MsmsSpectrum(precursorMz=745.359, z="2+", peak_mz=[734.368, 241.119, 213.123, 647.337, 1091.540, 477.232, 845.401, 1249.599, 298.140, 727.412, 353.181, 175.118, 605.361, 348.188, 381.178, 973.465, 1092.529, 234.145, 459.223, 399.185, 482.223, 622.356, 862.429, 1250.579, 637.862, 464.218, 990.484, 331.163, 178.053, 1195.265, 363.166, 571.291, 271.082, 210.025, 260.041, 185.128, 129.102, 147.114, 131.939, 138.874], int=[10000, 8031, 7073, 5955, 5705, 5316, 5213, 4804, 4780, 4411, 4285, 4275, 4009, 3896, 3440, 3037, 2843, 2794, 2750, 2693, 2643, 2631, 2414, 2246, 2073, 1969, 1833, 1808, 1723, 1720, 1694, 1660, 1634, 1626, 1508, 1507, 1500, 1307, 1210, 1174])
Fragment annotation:
734.368	y(7)
241.119	b(2)
213.123	a(2)
647.337	y(6)
1091.540	y(10)
477.232	y(4)
845.401	y(8)-17
1249.599	y(12)
298.140	b(3)
348.188	y(3)
381.178	b(4)-18
973.465	y(9)-17
234.145	y(2)
459.223	y(4)-18
399.185	b(4)
482.223	b(5)-18
862.429	y(8)
990.484	y(9)
331.163	y(3)-17
129.102	y(1)-18
147.114	y(1)
Rank 1: (+26.02)-VDGTTQQSGIENSK (0.85); else something else (0.15)
Mods: an acetaldehyde adduct on the N-terminus
Theoretical neutral mass: 1488.7056 Da
Matched intensity: 66%
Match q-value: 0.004

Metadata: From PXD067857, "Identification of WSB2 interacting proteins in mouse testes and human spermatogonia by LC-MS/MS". Species listed for the study: Homo sapiens and Mus musculus. Anti-WSB2 or IgG immunoprecipitation with Protein A Dynabeads, SDS elution, SDS-PAGE, in-gel reduction, alkylation and trypsin digestion, C18 StageTip cleanup; Orbitrap Fusion Lumos HCD, label-free quantification. Conditions of this sample: material: spermatogonia cell line lysate; treatment: control IgG pull-down. Proteolytic enzyme: trypsin. Measurements were performed with Orbitrap Fusion Lumos as the instrument. Fragment m/z values are singly charged equivalents where a charge could be assigned, and as recorded otherwise.